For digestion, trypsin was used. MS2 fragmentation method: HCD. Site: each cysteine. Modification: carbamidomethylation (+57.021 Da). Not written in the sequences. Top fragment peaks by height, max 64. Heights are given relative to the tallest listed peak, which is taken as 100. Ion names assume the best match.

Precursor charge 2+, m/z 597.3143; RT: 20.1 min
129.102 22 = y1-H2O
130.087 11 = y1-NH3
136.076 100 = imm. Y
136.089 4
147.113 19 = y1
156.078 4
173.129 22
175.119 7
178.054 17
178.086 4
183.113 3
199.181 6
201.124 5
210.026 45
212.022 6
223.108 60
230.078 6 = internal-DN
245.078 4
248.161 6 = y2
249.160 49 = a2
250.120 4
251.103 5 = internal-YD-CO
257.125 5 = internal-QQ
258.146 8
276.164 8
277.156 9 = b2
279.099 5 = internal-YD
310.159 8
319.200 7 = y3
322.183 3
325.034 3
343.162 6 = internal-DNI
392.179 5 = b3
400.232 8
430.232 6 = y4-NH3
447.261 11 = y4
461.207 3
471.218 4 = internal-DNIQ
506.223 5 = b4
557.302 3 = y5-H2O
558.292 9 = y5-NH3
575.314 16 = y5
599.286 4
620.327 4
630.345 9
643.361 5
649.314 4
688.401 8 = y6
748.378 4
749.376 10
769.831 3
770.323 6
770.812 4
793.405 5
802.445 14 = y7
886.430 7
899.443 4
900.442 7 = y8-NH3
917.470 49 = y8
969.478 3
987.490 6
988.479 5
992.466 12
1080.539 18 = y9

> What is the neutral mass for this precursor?
1192.614 Da, calculated as (m/z − 1.00728) × 2.

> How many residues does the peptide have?
The peptide is 10 residues long.

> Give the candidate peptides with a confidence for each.
1) LYDNIQQATK, 0.99